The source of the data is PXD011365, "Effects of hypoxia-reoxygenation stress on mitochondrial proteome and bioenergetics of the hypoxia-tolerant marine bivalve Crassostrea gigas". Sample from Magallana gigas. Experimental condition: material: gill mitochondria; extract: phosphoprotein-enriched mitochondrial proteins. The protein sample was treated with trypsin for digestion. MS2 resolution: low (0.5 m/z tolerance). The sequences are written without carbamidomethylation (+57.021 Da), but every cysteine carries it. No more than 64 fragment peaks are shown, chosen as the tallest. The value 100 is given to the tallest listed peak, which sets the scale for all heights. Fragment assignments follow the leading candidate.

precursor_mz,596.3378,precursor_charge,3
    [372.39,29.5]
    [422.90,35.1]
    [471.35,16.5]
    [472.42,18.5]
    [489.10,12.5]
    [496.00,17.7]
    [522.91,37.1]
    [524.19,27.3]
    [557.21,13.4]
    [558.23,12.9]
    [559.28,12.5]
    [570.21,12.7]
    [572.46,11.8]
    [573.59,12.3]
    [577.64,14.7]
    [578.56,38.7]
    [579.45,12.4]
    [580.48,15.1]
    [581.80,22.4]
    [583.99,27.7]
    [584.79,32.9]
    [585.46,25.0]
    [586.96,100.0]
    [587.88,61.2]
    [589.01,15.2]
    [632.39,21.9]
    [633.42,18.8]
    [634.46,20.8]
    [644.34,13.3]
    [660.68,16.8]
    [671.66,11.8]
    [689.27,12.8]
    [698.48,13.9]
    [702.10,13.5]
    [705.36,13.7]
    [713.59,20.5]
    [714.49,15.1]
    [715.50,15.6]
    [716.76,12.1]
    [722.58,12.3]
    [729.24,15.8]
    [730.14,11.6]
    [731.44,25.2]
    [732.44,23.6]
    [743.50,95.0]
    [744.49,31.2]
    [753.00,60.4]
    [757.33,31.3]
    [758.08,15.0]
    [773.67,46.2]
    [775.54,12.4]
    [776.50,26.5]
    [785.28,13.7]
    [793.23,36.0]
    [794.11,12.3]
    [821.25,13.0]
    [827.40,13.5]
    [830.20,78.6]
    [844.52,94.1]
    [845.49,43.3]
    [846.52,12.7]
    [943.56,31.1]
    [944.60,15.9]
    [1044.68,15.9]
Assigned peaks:
743.50  y6+
372.39  y6++
572.46  y10++
773.67  y13++
830.20  y14++
644.34  b5+
731.44  b6+
1044.68  b9+
522.91  b9++
757.33  b13++
422.90  y7++ or b7++
472.42  y8++ or b8++
821.25  b14++ or y14-H2O++
844.52  y7+ or b7+
943.56  y8+ or b8+
744.49  y6+ iso1
Match: KILECSLVTPEELKK
Confidence: secure
PTMs: only the fixed ones
Chemical formula: C79H139N19O25S
Calculated monoisotopic mass: 1785.9910 Da
Precursor mass error: +0.3 ppm
Intensity explained: 37%
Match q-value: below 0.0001
Observed mass: 1785.992 Da